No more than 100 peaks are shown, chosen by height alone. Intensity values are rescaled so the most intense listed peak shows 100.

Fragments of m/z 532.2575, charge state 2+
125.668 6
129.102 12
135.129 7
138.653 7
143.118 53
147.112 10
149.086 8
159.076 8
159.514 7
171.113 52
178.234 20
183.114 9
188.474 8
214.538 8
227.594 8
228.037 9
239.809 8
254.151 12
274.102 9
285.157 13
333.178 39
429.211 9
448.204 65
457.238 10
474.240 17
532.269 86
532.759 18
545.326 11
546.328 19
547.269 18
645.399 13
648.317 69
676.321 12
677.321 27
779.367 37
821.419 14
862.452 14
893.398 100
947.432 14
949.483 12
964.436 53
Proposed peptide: VANMTVN(deam)GEK, firm, 99%
Theoretical neutral mass: 1062.5016 Da
Precursor mass error: -1.0 ppm
Backbone bonds with an ion: 8 of 9
Source protein: xanthine dehydrogenase (LOC113497732, A0A7E5VYN6)
Position in protein: 183-192
Taxon: Trichoplusia ni
Fragment assignments: y1-H2O (129.102) | a2 (143.118) | y1 (147.112) | b2 (171.113) | b3 (285.157) | y3 (333.178) | y4 (448.204) | y5 (547.269) | y6 (648.317) | y7 (779.367) | y8 (893.398) | y9-NH3 (947.432) | y9 (964.436)

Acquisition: Species in the dataset: Spodoptera frugiperda and Trichoplusia ni. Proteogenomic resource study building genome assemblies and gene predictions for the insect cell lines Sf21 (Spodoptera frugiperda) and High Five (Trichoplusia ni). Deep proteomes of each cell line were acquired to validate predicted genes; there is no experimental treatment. Conditions of this sample: strain: High Five; material: cells; extract: tryptic peptides, high pH reversed-phase prefractionated; method: MaxQuant Andromeda peak list, HCD FTMS. Digestion of the proteins employed trypsin. Fragment m/z values are singly charged equivalents where a charge could be assigned, and as recorded otherwise.